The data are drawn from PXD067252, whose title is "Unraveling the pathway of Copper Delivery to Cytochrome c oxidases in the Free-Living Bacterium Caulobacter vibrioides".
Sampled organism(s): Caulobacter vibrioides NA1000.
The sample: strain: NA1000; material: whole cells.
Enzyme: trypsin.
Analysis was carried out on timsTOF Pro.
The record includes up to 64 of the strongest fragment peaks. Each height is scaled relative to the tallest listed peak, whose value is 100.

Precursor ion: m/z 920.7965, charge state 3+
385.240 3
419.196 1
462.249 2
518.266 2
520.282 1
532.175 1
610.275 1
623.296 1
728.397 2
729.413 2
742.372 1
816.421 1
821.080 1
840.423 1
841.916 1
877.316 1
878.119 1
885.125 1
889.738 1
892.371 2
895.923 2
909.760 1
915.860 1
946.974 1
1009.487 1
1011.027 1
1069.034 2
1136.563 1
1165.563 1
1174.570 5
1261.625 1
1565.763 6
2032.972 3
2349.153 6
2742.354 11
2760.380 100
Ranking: {"ELGIPDDKLN[Deamidated]VNGGAC[Carbamidomethyl]ALGHPIGASGAR": "doubtful, 35%", "ELGIPDDKLNVN[Deamidated]GGAC[Carbamidomethyl]ALGHPIGASGAR": "doubtful, 20%", "something else": "tentative, 45%"}
The site of the modification is ambiguous.
Peak identities (best match):
| m/z | ion |
|---|---|
| 2760.380 | p |
| 1565.763 | y17 |
| 1174.570 | y24^2+ |
| 2032.972 | b20 |
| 728.397 | y8 |
| 518.266 | y6 |
| 821.080 | y25^3+ |
| 1165.563 | y24-H2O^2+ |
| 946.974 | y20^2+ |
| 1011.027 | y21^2+ |